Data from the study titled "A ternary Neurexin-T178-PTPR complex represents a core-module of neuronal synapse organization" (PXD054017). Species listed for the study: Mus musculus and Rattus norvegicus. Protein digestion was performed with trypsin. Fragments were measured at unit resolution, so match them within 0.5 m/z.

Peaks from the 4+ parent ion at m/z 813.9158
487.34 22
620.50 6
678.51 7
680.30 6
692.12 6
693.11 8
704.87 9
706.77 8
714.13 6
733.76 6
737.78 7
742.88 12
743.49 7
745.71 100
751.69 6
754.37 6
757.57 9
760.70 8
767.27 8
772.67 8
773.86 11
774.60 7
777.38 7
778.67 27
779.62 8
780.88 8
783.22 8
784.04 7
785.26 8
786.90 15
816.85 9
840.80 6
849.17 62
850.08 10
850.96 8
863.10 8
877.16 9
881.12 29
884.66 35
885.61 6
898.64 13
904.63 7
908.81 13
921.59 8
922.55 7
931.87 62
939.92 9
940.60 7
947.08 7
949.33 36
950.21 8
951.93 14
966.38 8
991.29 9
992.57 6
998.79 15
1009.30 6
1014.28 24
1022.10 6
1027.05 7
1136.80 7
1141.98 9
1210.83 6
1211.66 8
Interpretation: VLSVC(cam)SSNKPAIVEAGGM(ox)Q(deam)ALGLHLTDPSQR
How sure: about even
Other candidates: VLSVC(cam)SSNKPAIVEAGGM(ox)QALGLHLTDPSQR isolated at M+1, less likely
Deamidation and a 13C precursor both add about 1 Da.
What each peak is (best match):
ion	m/z
y4	487.34
y16^2	849.17
y18^2 +EA	949.33
y29^3	1014.28
b14^2	742.88
b15^2 +A	778.67
b18^2 +GGM(ox)	908.81
b26^3 or y17^2	884.66